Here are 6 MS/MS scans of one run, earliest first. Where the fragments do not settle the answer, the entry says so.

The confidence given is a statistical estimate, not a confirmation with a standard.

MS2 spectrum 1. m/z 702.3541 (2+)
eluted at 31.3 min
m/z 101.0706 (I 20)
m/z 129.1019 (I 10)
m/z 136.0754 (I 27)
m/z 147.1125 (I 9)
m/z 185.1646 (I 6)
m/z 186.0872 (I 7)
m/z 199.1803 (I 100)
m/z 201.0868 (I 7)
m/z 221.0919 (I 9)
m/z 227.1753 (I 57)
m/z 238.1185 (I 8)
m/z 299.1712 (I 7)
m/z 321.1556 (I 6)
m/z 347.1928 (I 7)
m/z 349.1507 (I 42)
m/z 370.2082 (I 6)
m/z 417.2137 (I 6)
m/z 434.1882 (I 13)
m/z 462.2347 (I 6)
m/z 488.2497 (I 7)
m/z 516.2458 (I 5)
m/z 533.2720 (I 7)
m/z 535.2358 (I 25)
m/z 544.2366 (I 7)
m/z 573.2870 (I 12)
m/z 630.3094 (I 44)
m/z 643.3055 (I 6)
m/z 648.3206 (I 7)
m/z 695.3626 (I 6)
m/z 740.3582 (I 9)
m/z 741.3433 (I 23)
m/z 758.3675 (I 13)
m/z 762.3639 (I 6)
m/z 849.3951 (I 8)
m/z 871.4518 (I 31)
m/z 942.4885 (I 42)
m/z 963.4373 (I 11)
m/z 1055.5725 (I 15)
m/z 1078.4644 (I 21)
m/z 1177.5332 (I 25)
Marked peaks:
- y1 +K, 147.1125
- y6, 648.3206
- y7 +N, 762.3639
- y8 +S, 849.3951
- y9 +N, 963.4373
- y10 +D, 1078.4644
- y11 +V, 1177.5332
- b2 +LI, 227.1753
- y1-H2O, 129.1019
- y6-H2O, 630.3094
- a2, 199.1803
First choice: LIVDNSNVTS(+27.99)EGK (tentative, 45%); LIVDNSNVT(+27.99)SEGK (tentative, 40%)
The doubt is over which residue is modified.
Measured neutral mass: 1402.694 Da

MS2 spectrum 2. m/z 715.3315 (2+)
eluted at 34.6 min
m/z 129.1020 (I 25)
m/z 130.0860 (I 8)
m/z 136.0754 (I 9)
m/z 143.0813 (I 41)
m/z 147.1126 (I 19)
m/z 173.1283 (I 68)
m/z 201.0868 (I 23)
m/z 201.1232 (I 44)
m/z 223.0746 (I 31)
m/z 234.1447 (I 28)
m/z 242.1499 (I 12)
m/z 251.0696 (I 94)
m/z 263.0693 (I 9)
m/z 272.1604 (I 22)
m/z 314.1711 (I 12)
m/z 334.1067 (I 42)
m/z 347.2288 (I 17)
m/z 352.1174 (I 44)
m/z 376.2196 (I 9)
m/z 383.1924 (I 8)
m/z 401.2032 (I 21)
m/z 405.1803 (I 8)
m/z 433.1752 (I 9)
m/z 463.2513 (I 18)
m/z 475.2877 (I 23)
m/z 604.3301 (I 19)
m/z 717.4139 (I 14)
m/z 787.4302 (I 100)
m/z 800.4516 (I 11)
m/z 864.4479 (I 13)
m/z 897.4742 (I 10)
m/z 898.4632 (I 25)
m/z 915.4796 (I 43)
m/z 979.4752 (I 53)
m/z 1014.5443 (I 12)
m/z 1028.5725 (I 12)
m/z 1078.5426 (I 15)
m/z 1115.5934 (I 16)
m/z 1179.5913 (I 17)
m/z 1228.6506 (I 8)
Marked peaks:
- y1 +K, 147.1126
- y2 +S, 234.1447
- y3 +L, 347.2288
- y4 +Q, 475.2877
- y5 +E, 604.3301
- y6 +L, 717.4139
- y7 +M(+15.99), 864.4479
- y8 +D, 979.4752
- y9 +V, 1078.5426
- y10 +T, 1179.5913
- b2 +SM(+31.99), 251.0696
- b3 +T, 352.1174
- y1-H2O, 129.1020
- y1-NH3, 130.0860
- y7-CH4SO, 800.4516
- y8-CH4SO, 915.4796
- y9-CH4SO, 1014.5443
- y10-CH4SO, 1115.5934
- b3-H2O, 334.1067
- b4-H2O, 433.1752
- a2, 223.0746
- int(TV-CO), 173.1283
- int(TV), 201.1232
- int(QL), 242.1499
- int(DM(+15.99)), 263.0693
First choice: SM(+31.99)TVDM(+15.99)LEQLSK (fairly confident, 85%)
Precursor mass error: +0.6 ppm
Measured neutral mass: 1428.648 Da

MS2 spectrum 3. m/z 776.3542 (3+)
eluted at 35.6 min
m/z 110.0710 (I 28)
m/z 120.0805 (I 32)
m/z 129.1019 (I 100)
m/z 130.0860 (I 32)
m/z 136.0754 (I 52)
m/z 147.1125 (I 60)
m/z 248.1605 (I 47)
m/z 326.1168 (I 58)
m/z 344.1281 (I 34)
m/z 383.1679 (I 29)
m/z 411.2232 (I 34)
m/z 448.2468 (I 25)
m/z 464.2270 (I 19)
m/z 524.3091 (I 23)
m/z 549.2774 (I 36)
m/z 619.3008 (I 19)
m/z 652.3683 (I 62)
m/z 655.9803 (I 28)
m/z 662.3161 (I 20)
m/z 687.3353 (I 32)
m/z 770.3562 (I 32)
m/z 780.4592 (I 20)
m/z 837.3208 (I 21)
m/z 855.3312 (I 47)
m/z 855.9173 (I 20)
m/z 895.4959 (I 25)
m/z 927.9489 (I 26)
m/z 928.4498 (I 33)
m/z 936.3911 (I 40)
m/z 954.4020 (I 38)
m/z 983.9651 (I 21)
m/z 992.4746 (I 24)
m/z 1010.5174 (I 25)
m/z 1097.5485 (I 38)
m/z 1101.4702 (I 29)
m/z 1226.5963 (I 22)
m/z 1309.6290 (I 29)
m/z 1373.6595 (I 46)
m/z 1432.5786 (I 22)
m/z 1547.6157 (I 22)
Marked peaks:
- y1 +K, 147.1125
- y2 +T, 248.1605
- y3 +Y, 411.2232
- y4 +L, 524.3091
- y6 +GA, 652.3683
- y7 +K, 780.4592
- y8 +D, 895.4959
- y8++, 448.2468
- y9 +D, 1010.5174
- y10 +S, 1097.5485
- y10++, 549.2774
- y11 +E, 1226.5963
- y12 +F, 1373.6595
- y12++, 687.3353
- y15++ +HTV, 855.9173
- y17++ +SG, 927.9489
- y18++ +E, 992.4746
- b3 +C(+39.99)TV, 344.1281
- b8, 855.3312
- b9 +V, 954.4020
- b10 +F, 1101.4702
- b13 +ESD, 1432.5786
- b14 +D, 1547.6157
- y1-H2O, 129.1019
- y1-NH3, 130.0860
- y18-NH3++, 983.9651
- b3-H2O, 326.1168
- b8-H2O, 837.3208
- b9-H2O, 936.3911
- precursor-H2O+++, 770.3562
- int(SGHT), 383.1679
- H immonium, 110.0710
- F immonium, 120.0805
- Y immonium, 136.0754
- y17++ isotope, 928.4498
First choice: C(+39.99)TVESGHTVFESDDKGALYTK (leaning, 70%)
Measured neutral mass: 2326.041 Da

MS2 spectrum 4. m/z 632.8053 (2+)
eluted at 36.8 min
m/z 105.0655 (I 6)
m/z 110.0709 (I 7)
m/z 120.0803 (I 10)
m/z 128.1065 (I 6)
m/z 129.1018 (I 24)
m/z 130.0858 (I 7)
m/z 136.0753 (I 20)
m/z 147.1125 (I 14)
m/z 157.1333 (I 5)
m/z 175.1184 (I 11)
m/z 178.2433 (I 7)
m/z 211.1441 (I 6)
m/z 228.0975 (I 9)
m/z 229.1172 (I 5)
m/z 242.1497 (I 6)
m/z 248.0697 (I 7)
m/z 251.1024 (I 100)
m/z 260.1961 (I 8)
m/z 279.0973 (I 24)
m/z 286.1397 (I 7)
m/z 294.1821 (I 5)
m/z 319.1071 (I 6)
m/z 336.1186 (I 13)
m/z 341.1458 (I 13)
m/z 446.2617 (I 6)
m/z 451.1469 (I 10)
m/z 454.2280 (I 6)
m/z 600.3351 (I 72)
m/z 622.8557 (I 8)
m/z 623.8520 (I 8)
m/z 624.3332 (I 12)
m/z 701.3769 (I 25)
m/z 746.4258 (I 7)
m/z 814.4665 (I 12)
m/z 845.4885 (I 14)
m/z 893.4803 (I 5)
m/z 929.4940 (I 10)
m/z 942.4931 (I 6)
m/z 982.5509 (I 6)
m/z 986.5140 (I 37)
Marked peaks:
- y1 +K, 147.1125
- y2 +L, 260.1961
- y4 +GE, 446.2617
- y6 +PG, 600.3351
- y7 +T, 701.3769
- y8 +L, 814.4665
- y9 +D, 929.4940
- y10 +G, 986.5140
- b2 +DY, 279.0973
- b3 +G, 336.1186
- b4 +D, 451.1469
- y1-H2O, 129.1018
- y1-NH3, 130.0858
- a2, 251.1024
- int(DL), 229.1172
- int(GDL), 286.1397
- int(PGGE), 341.1458
- int(PGGEL), 454.2280
- Y immonium, 136.0753
First choice: DYGDLTPGGELK (confident, 99%)
Precursor mass error: -1.8 ppm
Measured neutral mass: 1263.596 Da
Specificity: one end was not made by the enzyme

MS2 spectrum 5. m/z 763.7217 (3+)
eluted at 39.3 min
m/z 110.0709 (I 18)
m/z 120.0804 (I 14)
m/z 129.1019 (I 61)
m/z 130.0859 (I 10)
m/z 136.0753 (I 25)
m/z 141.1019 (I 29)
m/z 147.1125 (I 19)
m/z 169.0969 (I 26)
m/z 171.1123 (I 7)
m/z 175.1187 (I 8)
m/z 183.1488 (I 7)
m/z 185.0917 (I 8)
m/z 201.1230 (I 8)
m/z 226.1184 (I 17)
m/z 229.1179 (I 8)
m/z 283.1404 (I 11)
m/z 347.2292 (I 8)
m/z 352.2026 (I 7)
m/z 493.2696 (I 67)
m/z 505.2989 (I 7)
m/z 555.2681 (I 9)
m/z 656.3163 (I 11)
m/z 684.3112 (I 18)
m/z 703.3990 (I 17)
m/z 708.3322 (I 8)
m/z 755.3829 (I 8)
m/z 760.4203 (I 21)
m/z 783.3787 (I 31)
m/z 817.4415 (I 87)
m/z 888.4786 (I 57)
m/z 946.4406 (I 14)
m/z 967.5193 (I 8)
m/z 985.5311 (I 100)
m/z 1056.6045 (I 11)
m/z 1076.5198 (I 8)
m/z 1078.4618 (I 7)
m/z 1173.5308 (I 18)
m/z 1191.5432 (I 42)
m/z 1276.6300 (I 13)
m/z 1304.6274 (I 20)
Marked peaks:
- y1 +K, 147.1125
- y3 +SI, 347.2292
- y5 +SA, 505.2989
- y7 +PT, 703.3990
- y7++, 352.2026
- y8 +G, 760.4203
- y9 +G, 817.4415
- y10 +A, 888.4786
- y11 +P, 985.5311
- y11++, 493.2696
- b2 +ID, 229.1179
- b6, 684.3112
- b7 +V, 783.3787
- b8 +Y, 946.4406
- b11 +STG, 1191.5432
- b12 +L, 1304.6274
- y1-H2O, 129.1019
- y1-NH3, 130.0859
- y11-H2O, 967.5193
- b11-H2O, 1173.5308
- a2, 201.1230
- a6, 656.3163
- a7, 755.3829
- a12, 1276.6300
- int(PA-CO), 141.1019
- int(PA), 169.0969
- int(GL), 171.1123
- int(PAG), 226.1184
- int(PAGG), 283.1404
- H immonium, 110.0709
- Y immonium, 136.0753
First choice: IDAGW(+3.99)HVYSTGLPAGGPTSASIK (fairly confident, 85%)
Precursor mass error: -0.2 ppm
Measured neutral mass: 2288.143 Da

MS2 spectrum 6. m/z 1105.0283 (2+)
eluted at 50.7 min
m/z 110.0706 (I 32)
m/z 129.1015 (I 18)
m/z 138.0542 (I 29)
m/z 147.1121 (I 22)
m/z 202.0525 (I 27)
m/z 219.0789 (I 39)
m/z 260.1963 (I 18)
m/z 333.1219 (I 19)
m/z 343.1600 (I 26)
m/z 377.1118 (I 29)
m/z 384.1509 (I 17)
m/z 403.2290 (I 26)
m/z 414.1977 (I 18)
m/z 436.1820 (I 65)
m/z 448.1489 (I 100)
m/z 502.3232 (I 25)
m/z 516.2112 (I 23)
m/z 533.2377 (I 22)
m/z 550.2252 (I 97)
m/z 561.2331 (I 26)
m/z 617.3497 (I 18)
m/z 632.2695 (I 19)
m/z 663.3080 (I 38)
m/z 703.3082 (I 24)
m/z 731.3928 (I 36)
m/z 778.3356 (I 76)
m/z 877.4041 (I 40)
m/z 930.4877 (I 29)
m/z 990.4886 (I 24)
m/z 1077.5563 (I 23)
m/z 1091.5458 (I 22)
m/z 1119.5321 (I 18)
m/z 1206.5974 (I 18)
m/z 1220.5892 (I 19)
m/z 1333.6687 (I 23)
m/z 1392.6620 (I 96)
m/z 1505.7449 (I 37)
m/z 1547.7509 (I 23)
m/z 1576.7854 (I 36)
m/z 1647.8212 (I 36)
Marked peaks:
- y1 +K, 147.1121
- y2 +L, 260.1963
- y4 +IE, 502.3232
- y5 +D, 617.3497
- y6 +N, 731.3928
- y8 +AQ, 930.4877
- y9 +F, 1077.5563
- y10 +E, 1206.5974
- y12 +GE, 1392.6620
- y13 +I, 1505.7449
- y14 +A, 1576.7854
- y15 +A, 1647.8212
- b2 +AM(+15.99), 219.0789
- b3 +N, 333.1219
- b4 +D, 448.1489
- b5 +I, 561.2331
- b6 +A, 632.2695
- b7 +A, 703.3082
- y1-H2O, 129.1015
- b4-CH4SO, 384.1509
- a5, 533.2377
- int(NDI), 343.1600
- int(M(+15.99)ND), 377.1118
- int(NDIA), 414.1977
First choice: AM(+15.99)NDIAAIGEEFAQNDIELK isolated at M+1 (confident, 99%)
Measured neutral mass: 2208.042 Da (M+1 peak)

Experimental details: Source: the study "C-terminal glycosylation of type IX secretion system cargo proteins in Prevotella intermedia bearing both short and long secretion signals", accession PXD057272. The sample under study is from Prevotella intermedia ATCC 25611 = DSM 20706. Proteins were proteolysed with trypsin. The data come from Orbitrap Fusion Lumos.